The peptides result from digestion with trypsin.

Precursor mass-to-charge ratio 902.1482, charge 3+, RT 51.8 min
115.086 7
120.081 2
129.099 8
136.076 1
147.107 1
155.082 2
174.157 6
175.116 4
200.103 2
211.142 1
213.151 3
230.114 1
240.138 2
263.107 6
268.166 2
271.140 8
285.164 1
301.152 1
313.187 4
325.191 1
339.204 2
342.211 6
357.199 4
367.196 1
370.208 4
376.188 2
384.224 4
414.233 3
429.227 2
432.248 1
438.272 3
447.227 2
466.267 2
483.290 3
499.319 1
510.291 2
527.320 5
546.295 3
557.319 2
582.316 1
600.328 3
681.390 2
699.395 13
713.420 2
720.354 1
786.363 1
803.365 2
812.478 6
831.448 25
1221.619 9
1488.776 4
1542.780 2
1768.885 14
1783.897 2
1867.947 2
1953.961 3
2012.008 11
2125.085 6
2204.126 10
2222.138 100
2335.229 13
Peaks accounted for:
| m/z | ion |
|---|---|
| 175.116 | y1 +R |
| 600.328 | y5 |
| 1542.780 | y14 |
| 1768.885 | y16 +PE |
| 1867.947 | y17 +V |
| 2012.008 | y19 +GS |
| 2125.085 | y20 +L |
| 2222.138 | y21 +P |
| 2335.229 | y22 +L |
| 271.140 | b3 +VGN |
| 370.208 | b4 +V |
| 483.290 | b5 +L |
| 582.316 | y5-18 |
| 2204.126 | y21-18 |
| 466.267 | b5-17 |
| 342.211 | a4 |
| 155.082 | int(PG) |
| 211.142 | int(LP) |
| 268.166 | int(PLG) |
| 301.152 | int(SNV) |
| 384.224 | int(GNVL) |
| 414.233 | int(ISNV) |
Possible peptides:
#1 VGNVLPLGSVPEGTIISNVEERPGDR [probable]
Modified residues: none; Share of listed intensity explained: 58%; Bond coverage: 10 of 25; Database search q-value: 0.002